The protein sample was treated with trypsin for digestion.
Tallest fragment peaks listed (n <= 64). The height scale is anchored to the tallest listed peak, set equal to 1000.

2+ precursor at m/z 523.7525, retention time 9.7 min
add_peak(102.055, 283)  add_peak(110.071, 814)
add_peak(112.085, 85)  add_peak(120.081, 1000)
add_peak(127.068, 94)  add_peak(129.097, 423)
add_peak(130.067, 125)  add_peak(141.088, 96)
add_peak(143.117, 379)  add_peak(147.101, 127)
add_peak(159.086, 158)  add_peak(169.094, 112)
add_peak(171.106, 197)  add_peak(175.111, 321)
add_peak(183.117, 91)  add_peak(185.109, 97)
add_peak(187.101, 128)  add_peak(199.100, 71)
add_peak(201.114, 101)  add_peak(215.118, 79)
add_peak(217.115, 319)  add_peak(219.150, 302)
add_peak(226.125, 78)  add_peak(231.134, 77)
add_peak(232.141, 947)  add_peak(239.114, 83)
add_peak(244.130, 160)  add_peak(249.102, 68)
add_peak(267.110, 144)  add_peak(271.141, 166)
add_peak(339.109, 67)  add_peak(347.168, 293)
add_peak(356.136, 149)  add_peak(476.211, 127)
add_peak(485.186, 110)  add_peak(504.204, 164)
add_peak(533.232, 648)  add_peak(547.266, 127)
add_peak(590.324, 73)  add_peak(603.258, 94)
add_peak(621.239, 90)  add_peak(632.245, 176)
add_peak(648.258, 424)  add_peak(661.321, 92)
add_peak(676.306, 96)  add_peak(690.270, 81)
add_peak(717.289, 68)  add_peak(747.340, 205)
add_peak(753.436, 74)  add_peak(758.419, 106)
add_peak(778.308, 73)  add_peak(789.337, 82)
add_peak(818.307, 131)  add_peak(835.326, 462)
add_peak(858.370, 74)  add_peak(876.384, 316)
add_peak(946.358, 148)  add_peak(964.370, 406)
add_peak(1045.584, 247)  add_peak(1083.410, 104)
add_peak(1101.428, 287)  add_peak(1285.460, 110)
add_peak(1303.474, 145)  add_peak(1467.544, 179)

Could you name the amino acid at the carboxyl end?
Arginine, written R.

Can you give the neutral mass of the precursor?
(m/z − 1.00728) × 2 = 1045.490 Da.

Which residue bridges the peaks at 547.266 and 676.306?
The observed gap, 129.040, agrees with the residue mass of glutamate (E), 129.043.

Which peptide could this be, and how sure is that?
AVEAEWEGR
P(correct): 90%

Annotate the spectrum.
102.06 [imm(E)] | 143.12 [a2] | 215.12 [y2-NH3] | 232.14 [y2] | 547.27 [y4] | 676.31 [y5] | 747.34 [y6] | 858.37 [y7-H2O] | 876.38 [y7]

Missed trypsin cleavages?
The peptide contains none.

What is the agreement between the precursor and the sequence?
The error is +7.2 ppm relative to the theoretical m/z of 523.7487.

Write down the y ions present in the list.
y2, y4, y5, y6 and y7.

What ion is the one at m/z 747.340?
Peak at m/z 747.340, assigned y6: the last 6 residues (AEWEGR), charge 1+.